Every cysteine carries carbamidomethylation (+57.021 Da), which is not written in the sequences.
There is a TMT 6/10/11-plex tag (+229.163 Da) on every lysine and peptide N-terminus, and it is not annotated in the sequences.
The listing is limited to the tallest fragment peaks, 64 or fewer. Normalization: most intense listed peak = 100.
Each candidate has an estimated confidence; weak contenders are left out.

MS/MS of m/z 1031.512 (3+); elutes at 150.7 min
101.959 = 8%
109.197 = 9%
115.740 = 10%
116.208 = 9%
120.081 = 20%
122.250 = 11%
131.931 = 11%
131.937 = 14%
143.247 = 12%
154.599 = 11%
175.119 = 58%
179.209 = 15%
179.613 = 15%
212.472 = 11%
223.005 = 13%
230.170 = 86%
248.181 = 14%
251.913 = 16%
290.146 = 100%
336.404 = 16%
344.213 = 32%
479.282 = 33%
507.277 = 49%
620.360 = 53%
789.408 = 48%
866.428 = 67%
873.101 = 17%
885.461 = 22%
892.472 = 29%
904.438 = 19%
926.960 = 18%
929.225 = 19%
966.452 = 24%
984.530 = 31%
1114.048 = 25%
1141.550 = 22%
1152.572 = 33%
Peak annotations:
y1: 175.119
y2: 290.146
y7: 789.408
y8: 904.438
y14²⁺: 926.960
y17²⁺: 1114.048
b1: 344.213
b2: 507.277
b3: 620.360
b5: 866.428
b7: 1141.550
b11²⁺: 892.472
b15²⁺: 1152.572
a2: 479.282
immonium F: 120.081
cleaved tag: 230.170
Ranked matches:
* NYIMDFQVGKEFEEDLTGIDDR (0.99)
Formula: C131[13C]8H212N30[15N]2O45S
Monoisotopic mass: 3091.5214 Da
Intensity explained: 69%
Bonds covered: 11 of 21
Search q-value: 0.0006
From protein: Cytosolic fatty-acid binding proteins domain-containing protein (RBP1, A0ABI7XRT8)
Protein's organism: Felis catus
Measured neutral mass: 3091.514 Da

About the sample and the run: The sample was obtained from Felis catus. Recorded for this sample: material: kidney medulla. Proteins were subjected to digestion with trypsin. Instrument: Orbitrap Fusion Lumos.